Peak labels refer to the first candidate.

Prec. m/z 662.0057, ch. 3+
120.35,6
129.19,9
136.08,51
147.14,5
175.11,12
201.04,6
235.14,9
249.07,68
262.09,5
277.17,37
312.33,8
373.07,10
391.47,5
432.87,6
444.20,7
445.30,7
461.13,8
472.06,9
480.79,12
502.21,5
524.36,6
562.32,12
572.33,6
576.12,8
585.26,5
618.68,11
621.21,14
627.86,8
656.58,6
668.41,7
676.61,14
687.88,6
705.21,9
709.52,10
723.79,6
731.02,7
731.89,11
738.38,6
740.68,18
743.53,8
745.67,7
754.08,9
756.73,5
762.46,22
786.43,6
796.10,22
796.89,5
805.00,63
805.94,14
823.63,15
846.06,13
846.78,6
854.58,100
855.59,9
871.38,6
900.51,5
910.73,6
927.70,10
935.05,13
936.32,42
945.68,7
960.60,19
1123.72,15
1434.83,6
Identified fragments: [(136.08, "Imm-Y"), (175.11, "y1"), (249.07, "a2"), (277.17, "b2"), (312.33, "y2"), (480.79, "y8++"), (524.36, "y4"), (562.32, "y9++"), (572.33, "b9-H2O++"), (676.61, "y11++"), (709.52, "y6"), (731.02, "b12++"), (740.68, "y12++"), (796.10, "y13-H2O++"), (805.00, "y13++"), (823.63, "y7"), (854.58, "y14++"), (936.32, "y15++"), (960.60, "y8"), (1123.72, "y9")]
Peptide candidates:
  LYVEQDIYHNGQLVHR (99%)
PTMs: none | Precursor mass error: -0.5 ppm | Explained intensity: 60% | Backbone bonds with an ion: 12 of 15 | Protein's organism: Methylorubrum extorquens | Observed mass: 1982.995 Da

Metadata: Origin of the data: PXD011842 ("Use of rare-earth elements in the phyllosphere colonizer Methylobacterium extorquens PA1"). The analysed material came from Methylorubrum extorquens PA1. Conditions of this sample: strain: PA1; material: bacterial cells. Digest: trypsin. Precursors were fragmented using HCD; instrument: Orbitrap Fusion. MS2 resolution: low (0.5 m/z tolerance).